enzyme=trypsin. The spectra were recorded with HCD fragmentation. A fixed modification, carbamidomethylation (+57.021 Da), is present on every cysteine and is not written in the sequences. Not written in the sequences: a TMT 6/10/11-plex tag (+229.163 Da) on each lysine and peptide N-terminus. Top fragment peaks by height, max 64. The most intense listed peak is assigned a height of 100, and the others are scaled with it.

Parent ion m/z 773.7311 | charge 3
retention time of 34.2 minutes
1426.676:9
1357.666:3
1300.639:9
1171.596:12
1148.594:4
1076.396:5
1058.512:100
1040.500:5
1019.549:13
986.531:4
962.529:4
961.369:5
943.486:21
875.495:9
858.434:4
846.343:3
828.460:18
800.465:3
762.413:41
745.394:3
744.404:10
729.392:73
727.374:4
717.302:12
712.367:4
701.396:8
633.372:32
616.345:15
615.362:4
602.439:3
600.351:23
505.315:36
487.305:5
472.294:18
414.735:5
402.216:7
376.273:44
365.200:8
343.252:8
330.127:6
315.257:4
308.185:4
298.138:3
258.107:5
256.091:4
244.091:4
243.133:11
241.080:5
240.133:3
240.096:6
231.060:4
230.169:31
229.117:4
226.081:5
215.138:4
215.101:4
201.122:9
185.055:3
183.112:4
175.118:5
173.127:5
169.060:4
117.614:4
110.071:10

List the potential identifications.
* LEQQ[Deamidated]VDDLEGSLEQEK - 0.98

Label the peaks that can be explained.
376.273 = y_1 | 505.315 = y_2 | 633.372 = y_3 | 762.413 = y_4 | 875.495 = y_5 | 962.529 = y_6 | 1019.549 = y_7 | 1148.594 = y_8 | 343.252 = b_1 | 472.294 = b_2 | 600.351 = b_3 | 729.392 = b_4 | 828.460 = b_5 | 943.486 = b_6 | 1058.512 = b_7 | 1171.596 = b_8 | 1300.639 = b_9 | 1357.666 = b_10 | 487.305 = y_2-H2O | 615.362 = y_3-H2O | 616.345 = y_3-NH3 | 308.185 = y_3-H2O 2+ | 744.404 = y_4-H2O | 745.394 = y_4-NH3 | 712.367 = b_4-NH3 | 1040.500 = b_7-H2O | 1426.676 = b_11-H2O | 315.257 = a_1 | 701.396 = a_4 | 800.465 = a_5 | 173.127 = SL-CO internal | 183.112 = SL-H2O internal | 201.122 = SL internal | 215.101 = VD internal | 215.138 = LE-CO internal | 229.117 = Q[Deamidated]V internal | 231.060 = DD internal | 240.096 = EQ-H2O internal | 243.133 = LE internal | 258.107 = EQ internal | 330.127 = VDD internal | 230.169 = intact tag

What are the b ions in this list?
b1, b2, b3, b4, b5, b6, b7, b8, b9 and b10.

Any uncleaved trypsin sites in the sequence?
Count: 0.

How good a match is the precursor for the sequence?
The deviation from the calculated m/z of 773.7371 is -7.8 ppm.